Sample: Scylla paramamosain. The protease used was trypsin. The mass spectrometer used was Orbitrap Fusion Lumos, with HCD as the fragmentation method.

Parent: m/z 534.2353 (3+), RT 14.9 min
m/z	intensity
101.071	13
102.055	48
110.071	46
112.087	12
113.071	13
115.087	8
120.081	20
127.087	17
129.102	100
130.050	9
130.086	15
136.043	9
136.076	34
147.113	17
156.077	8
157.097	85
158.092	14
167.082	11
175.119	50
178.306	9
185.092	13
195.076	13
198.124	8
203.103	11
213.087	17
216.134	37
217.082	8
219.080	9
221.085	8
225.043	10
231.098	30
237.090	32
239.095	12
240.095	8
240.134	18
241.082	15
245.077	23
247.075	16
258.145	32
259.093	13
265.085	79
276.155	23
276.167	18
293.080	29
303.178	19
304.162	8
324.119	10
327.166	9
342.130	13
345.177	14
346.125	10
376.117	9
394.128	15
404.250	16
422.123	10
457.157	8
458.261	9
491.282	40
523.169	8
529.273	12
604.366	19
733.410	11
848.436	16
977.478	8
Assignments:
imm(E)	102.055
y1-H2O	129.102
y1-NH3	130.086
y1	147.113
a2	237.090
b2-H2O	247.075
y2-H2O	258.145
b2	265.085
y2	276.155
internal SKE-H2O	327.166
internal SKE	345.177
internal TED	346.125
b3-H2O	376.117
b3	394.128
y3	404.250
internal M(diox)EE	422.123
internal ELSK	458.261
y4	491.282
b4	523.169
y5	604.366
y6	733.410
y7	848.436
y8	977.478
Interpretation: TM(diox)EETEDELSKEK (prob. 0.90)
Elemental formula: C63H105N15O31S | Monoisotopic mass: 1599.6822 Da | Error: +1.2 ppm | Cleavages seen: 11 of 12 | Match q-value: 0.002 | Protein match: Myosin motor domain-containing protein (O3P69_018921, A0AAW0SHC1) | Position in protein: 1545-1557 | Observed mass: 1599.684 Da